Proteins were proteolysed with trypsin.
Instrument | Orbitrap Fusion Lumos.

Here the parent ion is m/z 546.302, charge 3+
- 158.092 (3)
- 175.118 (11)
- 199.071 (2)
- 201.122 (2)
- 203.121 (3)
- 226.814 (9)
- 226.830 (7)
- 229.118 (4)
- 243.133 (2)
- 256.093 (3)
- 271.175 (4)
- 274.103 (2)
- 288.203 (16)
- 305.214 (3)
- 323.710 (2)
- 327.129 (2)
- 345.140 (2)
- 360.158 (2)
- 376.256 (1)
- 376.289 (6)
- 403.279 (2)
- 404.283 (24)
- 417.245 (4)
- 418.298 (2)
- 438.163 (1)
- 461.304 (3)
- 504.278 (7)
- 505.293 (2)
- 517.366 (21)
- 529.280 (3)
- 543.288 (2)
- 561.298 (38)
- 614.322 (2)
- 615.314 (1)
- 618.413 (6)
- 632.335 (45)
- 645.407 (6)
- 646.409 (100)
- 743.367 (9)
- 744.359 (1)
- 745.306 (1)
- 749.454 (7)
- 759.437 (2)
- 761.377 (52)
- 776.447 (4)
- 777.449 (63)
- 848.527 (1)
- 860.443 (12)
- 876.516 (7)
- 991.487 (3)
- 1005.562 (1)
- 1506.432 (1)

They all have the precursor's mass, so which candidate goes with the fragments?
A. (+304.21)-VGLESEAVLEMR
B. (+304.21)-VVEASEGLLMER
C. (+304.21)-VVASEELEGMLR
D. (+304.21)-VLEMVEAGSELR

The answer is D. b and y ions matched: 3 for A, 2 for B, 3 for C and 15 for D.

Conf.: firm, 99%
Ions assigned: [(175.118, "y1"), (288.203, "y2"), (417.245, "y3"), (504.278, "y4"), (561.298, "y5"), (632.335, "y6"), (761.377, "y7"), (860.443, "y8"), (991.487, "y9"), (404.283, "b1"), (517.366, "b2"), (646.409, "b3"), (777.449, "b4"), (876.516, "b5"), (1005.562, "b6"), (158.092, "y1-NH3"), (271.175, "y2-NH3"), (543.288, "y5-H2O"), (614.322, "y6-H2O"), (615.314, "y6-NH3"), (743.367, "y7-H2O"), (759.437, "b4-H2O"), (376.289, "a1"), (618.413, "a3"), (749.454, "a4"), (848.527, "a5"), (201.122, "int. VE-CO"), (229.118, "int. VE"), (243.133, "int. LE"), (256.093, "int. GSE-H2O"), (274.103, "int. GSE"), (345.140, "int. EAGS"), (360.158, "int. EMV"), (305.214, "tag ion")]